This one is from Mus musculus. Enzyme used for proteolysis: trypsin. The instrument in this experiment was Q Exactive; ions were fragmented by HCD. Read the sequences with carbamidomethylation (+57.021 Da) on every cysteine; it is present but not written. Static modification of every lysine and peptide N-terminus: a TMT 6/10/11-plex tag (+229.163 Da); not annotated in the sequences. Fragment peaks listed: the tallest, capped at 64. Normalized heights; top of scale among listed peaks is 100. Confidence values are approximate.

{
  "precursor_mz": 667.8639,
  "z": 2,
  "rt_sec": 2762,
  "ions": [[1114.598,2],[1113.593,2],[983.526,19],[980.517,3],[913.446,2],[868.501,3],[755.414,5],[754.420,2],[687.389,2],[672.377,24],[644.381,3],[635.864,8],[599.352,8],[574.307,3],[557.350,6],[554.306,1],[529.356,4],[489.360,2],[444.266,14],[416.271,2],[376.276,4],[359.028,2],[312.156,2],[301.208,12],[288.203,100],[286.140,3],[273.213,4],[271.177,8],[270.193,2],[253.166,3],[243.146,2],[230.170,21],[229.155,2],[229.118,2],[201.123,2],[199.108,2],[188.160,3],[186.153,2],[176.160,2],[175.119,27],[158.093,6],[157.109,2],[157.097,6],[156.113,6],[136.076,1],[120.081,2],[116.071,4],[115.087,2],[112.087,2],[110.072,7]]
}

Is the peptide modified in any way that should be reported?
Yes, it carries methylation on E2 and oxidation on M5.

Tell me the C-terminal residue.
Arginine (R).

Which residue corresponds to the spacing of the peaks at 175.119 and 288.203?
Taking the difference yields 113.084, in agreement with leucine or isoleucine (L/I), residue mass 113.084.

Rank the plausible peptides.
AE[Methyl]IDM[Oxidation]LDIR (0.90)

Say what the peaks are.
288.20 = y2, 175.12 = y1, 672.38 = b4, 230.17 = whole tag, 983.53 = b7-CH4SO, 444.27 = b2, 301.21 = b1, 635.86 = prec-CH4SO(2+), 599.35 = y5-CH4SO, 271.18 = y2-NH3, 158.09 = y1-NH3, 557.35 = b3, 755.41 = b5-CH4SO, 273.21 = a1, 529.36 = a3, 868.50 = b6-CH4SO, 644.38 = a4, 201.12 = int(ID-CO), 112.09 = Imm-R-NH3, 416.27 = a2, 229.12 = int(ID), 157.11 = y1-H2O, 270.19 = y2-H2O

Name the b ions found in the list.
b1, b2, b3 and b4.